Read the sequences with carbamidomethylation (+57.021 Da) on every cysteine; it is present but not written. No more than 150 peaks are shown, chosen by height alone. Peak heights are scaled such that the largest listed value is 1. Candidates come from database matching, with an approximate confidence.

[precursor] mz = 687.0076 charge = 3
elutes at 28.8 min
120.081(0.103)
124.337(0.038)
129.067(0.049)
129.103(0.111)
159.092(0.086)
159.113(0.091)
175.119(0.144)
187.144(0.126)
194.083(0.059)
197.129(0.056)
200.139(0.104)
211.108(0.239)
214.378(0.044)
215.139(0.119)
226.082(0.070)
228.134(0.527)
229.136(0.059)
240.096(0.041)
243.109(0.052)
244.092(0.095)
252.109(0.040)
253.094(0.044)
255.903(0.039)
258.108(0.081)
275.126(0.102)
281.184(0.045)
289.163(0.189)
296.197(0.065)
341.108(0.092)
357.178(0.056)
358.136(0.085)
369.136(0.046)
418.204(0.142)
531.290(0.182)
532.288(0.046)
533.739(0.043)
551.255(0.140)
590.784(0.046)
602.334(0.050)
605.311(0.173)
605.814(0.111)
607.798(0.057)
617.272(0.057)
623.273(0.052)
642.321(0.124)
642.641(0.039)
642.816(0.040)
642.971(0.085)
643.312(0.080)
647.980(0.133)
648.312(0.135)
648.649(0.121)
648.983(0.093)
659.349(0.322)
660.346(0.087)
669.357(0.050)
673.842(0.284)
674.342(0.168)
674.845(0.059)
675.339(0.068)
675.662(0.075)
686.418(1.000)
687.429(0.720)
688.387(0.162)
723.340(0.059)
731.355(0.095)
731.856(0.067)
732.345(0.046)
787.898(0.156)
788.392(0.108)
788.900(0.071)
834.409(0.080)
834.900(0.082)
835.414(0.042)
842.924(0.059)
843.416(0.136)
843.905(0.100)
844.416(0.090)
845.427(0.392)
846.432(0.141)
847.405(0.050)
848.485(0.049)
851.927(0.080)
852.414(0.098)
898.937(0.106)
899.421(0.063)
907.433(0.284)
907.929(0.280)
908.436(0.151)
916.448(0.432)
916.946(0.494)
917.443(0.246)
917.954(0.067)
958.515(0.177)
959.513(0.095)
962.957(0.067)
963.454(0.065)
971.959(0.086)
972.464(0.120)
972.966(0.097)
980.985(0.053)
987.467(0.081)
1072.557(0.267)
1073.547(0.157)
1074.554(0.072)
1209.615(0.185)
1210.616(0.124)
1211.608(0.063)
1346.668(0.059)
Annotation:
- 228.134: b2
- 916.946: y14 2+ iso1
- 916.448: y14 2+
- 845.427: y6
- 659.349: y5
- 673.842: y10 2+
- 1072.557: y8
- 917.443: y14 2+ iso2
- 211.108: b2-NH3
- 289.163: y2
- 1209.615: y9
- 531.290: y4
- 958.515: y7
- 605.311: y9 2+
- 674.342: y10 2+ iso1
- 787.898: y12 2+
- 175.119: y1
- 418.204: y3
- 846.432: y6 iso1
- 551.255: b9 2+
- 843.416: y13-NH3 2+
- 1210.616: y9 iso1
- 642.321: y5-NH3
- 972.464: y15-NH3 2+ iso1
- 605.814: y9 2+ iso1
- 788.392: y12 2+ iso1
- 200.139: a2
- 275.126: int HH
- 972.966: y15-NH3 2+ iso2
- 959.513: y7 iso1
- 731.355: y11 2+
- 244.092: int EN
- 660.346: y5 iso1
- 159.092: imm(W)
- 971.959: y15-NH3 2+
- 258.108: int QE
- 987.467: b8
- 851.927: y13 2+
- 788.900: y12 2+ iso2
- 226.082: int EN-H2O
- 731.856: y11 2+ iso1
- 229.136: b2 iso1
- 842.924: y13-H2O 2+
- 1346.668: y10
- 674.845: y10 2+ iso2
- 607.798: b10 2+
- 357.178: b3
- 532.288: y4 iso1
- 253.094: int DH
- 240.096: int QE-H2O
- 252.109: int HN
Top candidate: VQEQLDHHNLWQLENR [0.99]
Modified residues: none | Molecular formula: C89H135N29O28 | Monoisotopic mass: 2058.0031 Da | Error: -1.1 ppm | Bond coverage: 14 of 15 | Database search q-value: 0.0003 | From protein: ATP-binding protein Uup (uup, P43672) | Residues: 123-138 | Taxon: Escherichia coli

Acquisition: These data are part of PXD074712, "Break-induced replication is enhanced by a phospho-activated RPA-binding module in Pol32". Species listed for the study: Escherichia coli and Saccharomyces cerevisiae. Protease for the digest: trypsin. Acquisition details: instrument Orbitrap Exploris 480, fragmentation HCD.